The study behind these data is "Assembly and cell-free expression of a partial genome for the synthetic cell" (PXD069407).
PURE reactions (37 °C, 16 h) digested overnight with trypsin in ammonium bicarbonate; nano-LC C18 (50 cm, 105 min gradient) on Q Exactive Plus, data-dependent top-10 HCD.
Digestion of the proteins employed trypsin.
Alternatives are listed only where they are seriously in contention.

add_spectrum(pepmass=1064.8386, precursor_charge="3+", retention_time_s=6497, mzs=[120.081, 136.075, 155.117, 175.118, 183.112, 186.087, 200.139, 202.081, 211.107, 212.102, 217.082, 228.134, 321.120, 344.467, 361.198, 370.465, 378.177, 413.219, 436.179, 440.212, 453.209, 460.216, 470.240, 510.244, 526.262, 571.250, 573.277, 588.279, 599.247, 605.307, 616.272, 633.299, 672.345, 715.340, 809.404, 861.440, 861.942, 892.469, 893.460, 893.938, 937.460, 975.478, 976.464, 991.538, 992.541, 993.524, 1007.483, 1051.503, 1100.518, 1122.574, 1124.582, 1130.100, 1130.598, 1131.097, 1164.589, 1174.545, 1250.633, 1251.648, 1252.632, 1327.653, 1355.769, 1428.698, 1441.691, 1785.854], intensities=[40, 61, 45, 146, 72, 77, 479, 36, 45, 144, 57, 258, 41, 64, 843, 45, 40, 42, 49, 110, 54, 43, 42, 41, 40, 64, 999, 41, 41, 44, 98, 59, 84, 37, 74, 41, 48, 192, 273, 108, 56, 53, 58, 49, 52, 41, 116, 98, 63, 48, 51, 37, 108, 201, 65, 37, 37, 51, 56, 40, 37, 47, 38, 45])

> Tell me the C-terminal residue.
That is arginine (R).

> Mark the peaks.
[(175.118, "y_1"), (361.198, "y_2"), (573.277, "y_4"), (672.345, "y_5"), (809.404, "y_6"), (937.460, "y_7"), (1051.503, "y_8"), (1164.589, "y_9"), (1327.653, "y_10"), (1428.698, "y_11"), (1007.483, "y_16++"), (1100.518, "y_18++"), (228.134, "b_2"), (470.240, "b_5"), (633.299, "b_6"), (211.107, "b_2-NH3"), (453.209, "b_5-NH3"), (616.272, "b_6-NH3"), (715.340, "b_7-NH3"), (200.139, "a_2"), (605.307, "a_6"), (186.087, "int. GQ"), (120.081, "F immonium"), (136.075, "Y immonium")]

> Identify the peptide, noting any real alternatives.
NLGQGYVNFGEPMPLM[+15.9949]TYLNQHVPDWR
Conf.: fairly confident
Other contenders: NLGQGYVNFGEPM[+15.9949]PLMTYLNQHVPDWR - doubtful

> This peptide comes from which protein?
Glycerol-3-phosphate acyltransferase (plsB, P58130, Escherichia coli), residues 461 to 487.

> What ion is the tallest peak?
Peak at m/z 573.277, assigned y_4: the last 4 residues (PDWR), charge 1+.